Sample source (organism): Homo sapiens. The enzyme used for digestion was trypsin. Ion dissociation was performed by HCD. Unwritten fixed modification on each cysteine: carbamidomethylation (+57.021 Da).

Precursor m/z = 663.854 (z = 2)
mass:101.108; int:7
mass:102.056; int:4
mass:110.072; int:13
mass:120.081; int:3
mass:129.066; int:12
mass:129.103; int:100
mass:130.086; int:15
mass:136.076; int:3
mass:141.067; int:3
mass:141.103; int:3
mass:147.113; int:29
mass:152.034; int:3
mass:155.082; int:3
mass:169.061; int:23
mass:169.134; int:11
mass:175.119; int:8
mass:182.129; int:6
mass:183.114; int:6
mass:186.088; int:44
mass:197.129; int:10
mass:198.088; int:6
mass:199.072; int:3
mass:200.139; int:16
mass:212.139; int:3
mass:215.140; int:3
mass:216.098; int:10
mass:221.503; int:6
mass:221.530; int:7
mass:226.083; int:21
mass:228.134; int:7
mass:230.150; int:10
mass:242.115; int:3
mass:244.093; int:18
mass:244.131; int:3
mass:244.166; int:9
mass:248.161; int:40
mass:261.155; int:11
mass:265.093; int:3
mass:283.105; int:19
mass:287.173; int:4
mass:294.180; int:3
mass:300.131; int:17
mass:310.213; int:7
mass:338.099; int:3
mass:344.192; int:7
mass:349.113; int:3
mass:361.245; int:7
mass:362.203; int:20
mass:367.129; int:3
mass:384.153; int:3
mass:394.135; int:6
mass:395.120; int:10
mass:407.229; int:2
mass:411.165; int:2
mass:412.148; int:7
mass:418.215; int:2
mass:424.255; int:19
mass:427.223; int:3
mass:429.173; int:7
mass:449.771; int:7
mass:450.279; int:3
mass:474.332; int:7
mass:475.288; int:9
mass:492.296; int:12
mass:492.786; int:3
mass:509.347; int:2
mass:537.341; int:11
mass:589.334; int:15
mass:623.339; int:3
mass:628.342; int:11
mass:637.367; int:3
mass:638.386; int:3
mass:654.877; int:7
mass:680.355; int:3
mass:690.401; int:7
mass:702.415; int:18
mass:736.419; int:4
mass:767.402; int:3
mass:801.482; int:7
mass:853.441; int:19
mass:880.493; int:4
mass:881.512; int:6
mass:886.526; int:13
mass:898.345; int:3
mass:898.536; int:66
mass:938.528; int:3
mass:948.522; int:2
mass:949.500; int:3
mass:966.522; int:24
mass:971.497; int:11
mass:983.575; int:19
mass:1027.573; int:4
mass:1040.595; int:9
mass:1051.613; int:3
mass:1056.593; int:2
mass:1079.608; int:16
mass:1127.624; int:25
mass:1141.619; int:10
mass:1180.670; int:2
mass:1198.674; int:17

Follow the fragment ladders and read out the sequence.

Taking the precursor at m/z 663.854 with its charge of 2+, we get a neutral mass of 1325.693 Da.

y ions read from the C-terminal end; the starting point is water plus a proton (19.018):
y1 147.113: +128.095 = K
y2 261.155: +114.042 = N
y3 362.203: +101.048 = T
y4 475.288: +113.085 = L/I
y5 589.334: +114.046 = N
y6 702.415: +113.081 = L/I
y7 801.482: +99.067 = V
y8 898.536: +97.054 = P
y9 1027.573: +129.037 = perhaps E
y10 1141.619: +114.046 = N
Last y ion to whole peptide (MH+): 185.08 = a gap (could be A + N, or G + Q, in either order)

Beginning at a proton (1.007), read the b ions from the N-terminus:
b2 186.088: +185.081 = a gap (could be A + N, or G + Q, in either order)
b3 300.131: +114.043 = N
b4 429.173: +129.042 = perhaps E

Together the steps give <185.081>N<129.042>PVLNLTNK, with each open stretch written as its mass. I and L are not distinguished.

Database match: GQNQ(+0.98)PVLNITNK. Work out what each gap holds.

185.081: GQ, 185.080 by calculation
129.042: Q(+0.98), 129.043 by calculation
The peptide's calculated mass is 1325.694 Da.

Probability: 99%
Peak annotations: 101.11 imm. K, 129.10 y(1)-H2O, 130.09 y(1)-NH3, 147.11 y(1), 169.06 b(2)-NH3, 186.09 b(2), 244.13 y(2)-NH3, 261.16 y(2), 283.11 b(3)-NH3, 300.13 b(3), 310.21 int. PVL, 344.19 y(3)-H2O, 362.20 y(3), 411.17 b(4)-H2O, 412.15 b(4)-NH3, 424.26 int. PVLN, 429.17 b(4), 449.77 y(8)++, 475.29 y(4), 537.34 int. PVLNI, 589.33 y(5), 638.39 int. PVLNIT, 702.42 y(6), 801.48 y(7), 881.51 y(8)-NH3, 898.54 y(8), 1027.57 y(9), 1141.62 y(10)